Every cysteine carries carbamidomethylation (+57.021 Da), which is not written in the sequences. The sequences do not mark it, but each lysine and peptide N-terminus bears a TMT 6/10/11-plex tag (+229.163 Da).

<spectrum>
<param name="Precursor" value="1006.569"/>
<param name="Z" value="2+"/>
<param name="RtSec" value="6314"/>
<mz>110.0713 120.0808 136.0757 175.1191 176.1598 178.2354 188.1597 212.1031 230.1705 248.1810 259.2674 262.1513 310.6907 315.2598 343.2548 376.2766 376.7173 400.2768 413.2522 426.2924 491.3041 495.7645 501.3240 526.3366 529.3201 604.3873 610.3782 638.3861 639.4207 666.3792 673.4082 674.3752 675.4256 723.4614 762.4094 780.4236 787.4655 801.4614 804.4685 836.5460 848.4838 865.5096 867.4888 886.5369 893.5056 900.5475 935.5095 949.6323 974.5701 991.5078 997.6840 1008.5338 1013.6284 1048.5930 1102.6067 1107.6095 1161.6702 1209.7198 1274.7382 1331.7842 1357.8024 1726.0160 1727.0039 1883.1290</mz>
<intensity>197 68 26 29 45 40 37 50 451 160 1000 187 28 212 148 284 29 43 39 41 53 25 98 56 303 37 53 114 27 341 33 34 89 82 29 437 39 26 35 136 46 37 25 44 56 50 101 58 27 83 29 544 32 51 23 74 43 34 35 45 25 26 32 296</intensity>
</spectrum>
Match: IM(ox)TM(ox)LLIMEALDK 99%
PTMs: oxidation on M2 and oxidation on M4; Formula: C83[13C]8H160N16[15N]2O25S3; Explained intensity: 25%; Protein's organism: Bacillus subtilis; Observed mass: 2011.123 Da; Order taken from the database: M2-L5
Peaks accounted for: 230.1705 [tag ion] | 315.2598 [a1+] | 343.2548 [b1+] | 376.2766 [y1+] | 426.2924 [b2-CH4SO+] | 491.3041 [y2+] | 604.3873 [y3+] | 674.3752 [b4-CH4SO+] | 675.4256 [y4+] | 787.4655 [b5-CH4SO+] | 804.4685 [y5+] | 900.5475 [b6-CH4SO+] | 935.5095 [y6+] | 974.5701 [parent-CH4SO++] | 1013.6284 [b7-CH4SO+] | 1048.5930 [y7+] | 1161.6702 [y8+] | 1357.8024 [y10-CH4SO+]

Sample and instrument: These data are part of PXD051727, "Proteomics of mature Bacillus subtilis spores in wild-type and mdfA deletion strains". The sample material stems from Bacillus subtilis PY79. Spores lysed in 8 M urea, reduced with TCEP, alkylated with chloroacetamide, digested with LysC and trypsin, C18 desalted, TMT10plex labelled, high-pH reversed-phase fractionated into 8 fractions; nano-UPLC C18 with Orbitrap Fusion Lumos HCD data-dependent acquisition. Conditions of this sample: strain: PY79; material: mature spores; extract: high pH reversed-phase peptide fraction; fraction: 6. Proteins were proteolysed with trypsin.